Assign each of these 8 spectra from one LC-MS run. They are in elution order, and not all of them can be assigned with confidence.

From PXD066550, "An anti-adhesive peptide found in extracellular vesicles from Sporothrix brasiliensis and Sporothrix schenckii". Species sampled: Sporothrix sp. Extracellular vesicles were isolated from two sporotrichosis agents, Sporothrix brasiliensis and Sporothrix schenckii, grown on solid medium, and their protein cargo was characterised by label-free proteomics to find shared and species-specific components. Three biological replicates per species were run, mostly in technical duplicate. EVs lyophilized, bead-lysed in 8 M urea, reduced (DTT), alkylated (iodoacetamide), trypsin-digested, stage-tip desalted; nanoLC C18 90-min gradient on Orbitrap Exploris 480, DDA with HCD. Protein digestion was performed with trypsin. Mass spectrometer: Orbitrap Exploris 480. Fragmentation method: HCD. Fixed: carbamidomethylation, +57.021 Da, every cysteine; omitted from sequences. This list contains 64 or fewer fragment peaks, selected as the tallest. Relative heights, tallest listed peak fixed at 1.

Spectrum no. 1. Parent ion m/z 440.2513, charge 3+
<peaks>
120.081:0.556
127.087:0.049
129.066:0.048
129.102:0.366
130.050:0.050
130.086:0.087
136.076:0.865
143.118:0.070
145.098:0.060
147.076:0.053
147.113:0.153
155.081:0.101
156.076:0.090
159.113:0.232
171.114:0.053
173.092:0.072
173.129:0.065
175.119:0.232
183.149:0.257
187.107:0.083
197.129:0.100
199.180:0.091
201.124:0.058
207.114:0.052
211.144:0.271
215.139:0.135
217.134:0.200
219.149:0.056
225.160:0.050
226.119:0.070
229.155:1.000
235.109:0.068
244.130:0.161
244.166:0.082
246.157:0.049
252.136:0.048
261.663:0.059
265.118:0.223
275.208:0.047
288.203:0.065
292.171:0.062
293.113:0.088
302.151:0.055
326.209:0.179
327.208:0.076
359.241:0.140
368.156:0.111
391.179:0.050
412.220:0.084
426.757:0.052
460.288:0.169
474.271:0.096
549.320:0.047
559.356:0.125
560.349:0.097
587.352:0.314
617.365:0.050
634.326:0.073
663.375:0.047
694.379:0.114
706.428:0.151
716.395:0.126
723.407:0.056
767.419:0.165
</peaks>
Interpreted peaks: y1-H2O 129.102; y1-NH3 130.086; Y immonium 136.076; y1 147.113; a2 171.114; y3-NH3^2 187.107; b3-H2O 252.136; y2 275.208; b5 412.220; y6 723.407
Assignment: PTAAAIAYGLDKK
Posterior probability: 75%
Runners-up: nothing close

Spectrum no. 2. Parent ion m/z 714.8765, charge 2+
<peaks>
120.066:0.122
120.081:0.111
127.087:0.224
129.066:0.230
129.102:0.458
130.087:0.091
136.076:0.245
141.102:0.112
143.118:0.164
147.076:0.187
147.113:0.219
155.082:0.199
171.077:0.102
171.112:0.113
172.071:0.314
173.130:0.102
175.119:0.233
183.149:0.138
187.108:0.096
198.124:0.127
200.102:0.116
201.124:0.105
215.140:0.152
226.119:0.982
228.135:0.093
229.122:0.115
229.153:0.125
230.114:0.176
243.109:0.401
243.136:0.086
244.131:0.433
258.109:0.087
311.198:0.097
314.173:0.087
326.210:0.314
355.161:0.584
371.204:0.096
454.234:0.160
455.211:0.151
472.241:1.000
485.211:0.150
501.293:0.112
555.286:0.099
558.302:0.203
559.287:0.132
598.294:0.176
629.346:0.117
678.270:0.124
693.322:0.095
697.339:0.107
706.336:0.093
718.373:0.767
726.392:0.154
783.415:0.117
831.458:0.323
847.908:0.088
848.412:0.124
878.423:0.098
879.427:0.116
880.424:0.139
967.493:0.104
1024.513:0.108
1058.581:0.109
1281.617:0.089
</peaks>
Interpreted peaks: y1-H2O 129.102; y1-NH3 130.087; y1 147.113; b2 172.071; internal-GAA 200.102; y2-NH3 201.124; internal-TGA 230.114; b3 243.109; b5 485.211; b6 598.294; y13^2 629.346; y8 718.373; y9 831.458; y11 1058.581
Assignment: (carb)-GAAQNIIPSSTGAAK
Posterior probability: 90%
Runners-up: nothing close

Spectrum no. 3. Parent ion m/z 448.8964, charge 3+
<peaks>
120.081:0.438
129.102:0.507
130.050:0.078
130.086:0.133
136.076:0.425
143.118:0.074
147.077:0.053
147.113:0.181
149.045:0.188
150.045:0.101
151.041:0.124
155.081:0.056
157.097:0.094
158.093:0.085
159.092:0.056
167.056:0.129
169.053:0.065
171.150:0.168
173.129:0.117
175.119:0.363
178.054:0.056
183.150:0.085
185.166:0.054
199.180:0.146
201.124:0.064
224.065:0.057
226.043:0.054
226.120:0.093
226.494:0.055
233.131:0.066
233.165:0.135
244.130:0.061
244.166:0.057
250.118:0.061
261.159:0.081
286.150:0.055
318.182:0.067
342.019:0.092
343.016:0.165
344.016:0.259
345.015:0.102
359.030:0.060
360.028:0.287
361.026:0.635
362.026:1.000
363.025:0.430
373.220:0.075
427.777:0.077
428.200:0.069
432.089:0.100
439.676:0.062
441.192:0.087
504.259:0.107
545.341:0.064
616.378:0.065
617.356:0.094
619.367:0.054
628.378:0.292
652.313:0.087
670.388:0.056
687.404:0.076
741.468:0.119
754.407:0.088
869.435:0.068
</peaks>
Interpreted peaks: Y immonium 136.076; y1-NH3 158.093; a2 171.150; y1 175.119; y3 373.220; y4 504.259; y5 617.356; y6 754.407; y7 869.435
Assignment: VVNYN(deam)HLMPTR
Posterior probability: 75%
Runners-up: VVN(deam)YNHLMPTR (confidence 10%)
The doubt is over which residue is modified.

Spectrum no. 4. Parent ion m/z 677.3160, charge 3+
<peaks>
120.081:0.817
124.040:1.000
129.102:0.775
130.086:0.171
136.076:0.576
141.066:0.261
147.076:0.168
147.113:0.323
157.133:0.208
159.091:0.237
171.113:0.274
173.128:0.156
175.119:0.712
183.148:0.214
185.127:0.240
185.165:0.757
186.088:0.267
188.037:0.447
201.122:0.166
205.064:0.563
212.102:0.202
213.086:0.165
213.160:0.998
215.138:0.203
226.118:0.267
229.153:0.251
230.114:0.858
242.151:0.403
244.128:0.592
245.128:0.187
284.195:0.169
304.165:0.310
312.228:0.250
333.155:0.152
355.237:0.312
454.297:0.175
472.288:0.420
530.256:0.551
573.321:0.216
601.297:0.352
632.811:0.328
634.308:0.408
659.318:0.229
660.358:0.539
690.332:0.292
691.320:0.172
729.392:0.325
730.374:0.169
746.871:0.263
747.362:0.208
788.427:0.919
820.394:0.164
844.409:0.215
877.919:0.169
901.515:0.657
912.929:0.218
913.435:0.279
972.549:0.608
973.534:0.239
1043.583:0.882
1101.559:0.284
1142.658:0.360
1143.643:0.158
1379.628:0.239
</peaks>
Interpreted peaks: F immonium 120.081; Y immonium 136.076; b2-CH4SO 141.066; y1 175.119; b2 205.064; b3-CH4SO 212.102; y2 304.165; y4 530.256; y5 601.297; y11^2 632.811; y12^2 690.332; y6 729.392; y13^2 746.871; y14^2 820.394; y7 844.409; y15^2 877.919; y16^2 913.435; y10 1101.559; y12 1379.628
Assignment: GM(ox)AN(deam)FLDYGSIDKAPEER
Posterior probability: 65%
Runners-up: GM(ox)ANFLDYGSIDKAPEER isolated at M+1 (confidence 25%)
The 1 Da shift has two readings: isotope or deamidation.

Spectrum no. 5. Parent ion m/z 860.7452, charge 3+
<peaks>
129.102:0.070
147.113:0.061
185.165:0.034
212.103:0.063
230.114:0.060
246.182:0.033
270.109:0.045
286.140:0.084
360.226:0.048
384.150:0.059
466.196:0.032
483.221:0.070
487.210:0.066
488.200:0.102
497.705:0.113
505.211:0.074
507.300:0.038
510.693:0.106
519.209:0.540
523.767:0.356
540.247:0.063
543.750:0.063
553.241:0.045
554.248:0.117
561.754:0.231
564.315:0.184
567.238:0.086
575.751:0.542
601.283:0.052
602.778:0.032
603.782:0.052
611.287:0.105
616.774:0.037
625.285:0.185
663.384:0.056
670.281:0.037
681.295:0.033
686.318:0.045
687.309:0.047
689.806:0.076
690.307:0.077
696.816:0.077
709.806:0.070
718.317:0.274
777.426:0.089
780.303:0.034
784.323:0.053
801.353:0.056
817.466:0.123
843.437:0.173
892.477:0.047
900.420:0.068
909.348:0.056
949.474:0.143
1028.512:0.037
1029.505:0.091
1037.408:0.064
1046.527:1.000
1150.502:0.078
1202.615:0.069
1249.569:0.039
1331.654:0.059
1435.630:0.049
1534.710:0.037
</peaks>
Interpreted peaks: y1-H2O 129.102; y1 147.113; b2-H2O 212.103; b2 230.114; y2 246.182; internal-PGD 270.109; internal-VEG 286.140; y3 360.226; internal-PGDN 384.150; internal-PGDNV 483.221; b8-NH3^2 510.693; b8^2 519.209; y10^2 523.767; y5 564.315; b9-NH3^2 567.238; b9^2 575.751; b10-NH3^2 616.774; b10^2 625.285; y6 663.384; b11-NH3^2 681.295; b11^2 689.806; b11^2 13C 690.307; b12-NH3^2 709.806; b12^2 718.317; y7 777.426; b6 780.303; b7 909.348; y9 949.474; y10-H2O 1028.512; y10-NH3 1029.505; b8 1037.408; y10 1046.527; b9 1150.502; y12 1202.615; b10 1249.569; y13 1331.654; b12 1435.630; b13 1534.710
Assignment: (carb)-SVEM(ox)HHEQLVEGVPGDNVGFNVK
Posterior probability: 85%
Runners-up: nothing close

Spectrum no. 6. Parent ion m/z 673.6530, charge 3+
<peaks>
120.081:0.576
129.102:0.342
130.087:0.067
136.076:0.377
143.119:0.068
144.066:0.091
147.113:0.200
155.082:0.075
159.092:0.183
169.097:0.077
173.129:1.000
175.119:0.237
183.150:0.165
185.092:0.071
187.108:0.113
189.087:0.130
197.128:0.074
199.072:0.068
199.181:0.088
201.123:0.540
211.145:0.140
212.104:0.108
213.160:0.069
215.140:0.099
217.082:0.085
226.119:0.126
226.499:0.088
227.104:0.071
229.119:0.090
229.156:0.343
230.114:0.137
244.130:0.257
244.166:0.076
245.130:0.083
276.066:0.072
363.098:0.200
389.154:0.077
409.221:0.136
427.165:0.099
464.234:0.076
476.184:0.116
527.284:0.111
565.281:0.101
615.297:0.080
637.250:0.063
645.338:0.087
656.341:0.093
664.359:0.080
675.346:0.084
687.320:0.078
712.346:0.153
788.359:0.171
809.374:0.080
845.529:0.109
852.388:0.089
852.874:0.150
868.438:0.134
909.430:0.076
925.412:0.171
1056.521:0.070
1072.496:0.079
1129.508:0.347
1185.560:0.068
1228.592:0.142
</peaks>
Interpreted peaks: F immonium 120.081; Y immonium 136.076; a2 173.129; y1 175.119; b2 201.123; internal-LV 213.160; internal-DL 229.119; internal-CD 276.066; internal-SCD 363.098; y3 409.221; internal-LSCD 476.184; b11^2 615.297; y5 687.320; y6 788.359; y14^2 852.388; y7 925.412; y8 1072.496; y9 1129.508; y10 1228.592
Assignment: SLLSCDLVGFHTYDYAR isolated at M+2
Posterior probability: 90%
Runners-up: nothing close

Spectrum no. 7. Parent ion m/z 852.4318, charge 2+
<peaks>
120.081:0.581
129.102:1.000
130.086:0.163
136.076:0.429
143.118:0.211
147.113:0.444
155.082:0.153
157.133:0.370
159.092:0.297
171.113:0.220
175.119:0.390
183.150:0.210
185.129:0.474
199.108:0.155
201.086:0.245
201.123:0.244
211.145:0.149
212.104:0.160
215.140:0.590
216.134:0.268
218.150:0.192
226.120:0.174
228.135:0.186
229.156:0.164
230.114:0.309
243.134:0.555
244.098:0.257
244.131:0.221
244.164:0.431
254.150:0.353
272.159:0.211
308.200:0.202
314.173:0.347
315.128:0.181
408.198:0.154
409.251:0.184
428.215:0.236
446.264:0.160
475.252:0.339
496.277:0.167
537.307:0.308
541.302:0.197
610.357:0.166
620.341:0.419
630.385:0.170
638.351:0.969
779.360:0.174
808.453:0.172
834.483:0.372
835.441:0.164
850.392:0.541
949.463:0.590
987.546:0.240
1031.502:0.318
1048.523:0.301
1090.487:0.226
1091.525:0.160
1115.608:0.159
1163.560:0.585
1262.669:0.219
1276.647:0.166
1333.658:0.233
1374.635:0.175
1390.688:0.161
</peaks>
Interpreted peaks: F immonium 120.081; y1-H2O 129.102; y1-NH3 130.086; Y immonium 136.076; y1 147.113; b2-NH3 199.108; b2 216.134; y8 1031.502; y11 1374.635
Assignment: SKIDDLPFYCIGFK isolated at M+1
Posterior probability: 55%
Runners-up: AVTVPELTQQMFDPK (confidence 5%)
More than one sequence is compatible with the scan.

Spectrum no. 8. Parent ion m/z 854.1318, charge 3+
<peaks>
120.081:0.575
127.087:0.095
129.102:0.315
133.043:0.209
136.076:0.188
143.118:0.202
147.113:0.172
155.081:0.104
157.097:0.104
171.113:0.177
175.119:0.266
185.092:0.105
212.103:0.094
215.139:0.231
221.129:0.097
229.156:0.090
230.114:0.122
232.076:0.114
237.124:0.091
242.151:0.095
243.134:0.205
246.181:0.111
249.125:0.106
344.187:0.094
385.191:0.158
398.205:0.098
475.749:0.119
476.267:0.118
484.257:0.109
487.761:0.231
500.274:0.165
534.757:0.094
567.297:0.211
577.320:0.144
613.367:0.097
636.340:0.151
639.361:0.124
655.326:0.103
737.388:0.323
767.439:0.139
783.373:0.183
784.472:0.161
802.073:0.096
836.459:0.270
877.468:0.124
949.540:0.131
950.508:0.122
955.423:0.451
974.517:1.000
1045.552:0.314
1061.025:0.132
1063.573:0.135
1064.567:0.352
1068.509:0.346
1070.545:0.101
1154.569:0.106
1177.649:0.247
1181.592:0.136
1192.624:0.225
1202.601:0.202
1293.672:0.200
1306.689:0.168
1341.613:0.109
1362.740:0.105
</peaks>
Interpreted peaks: none
Assignment: none found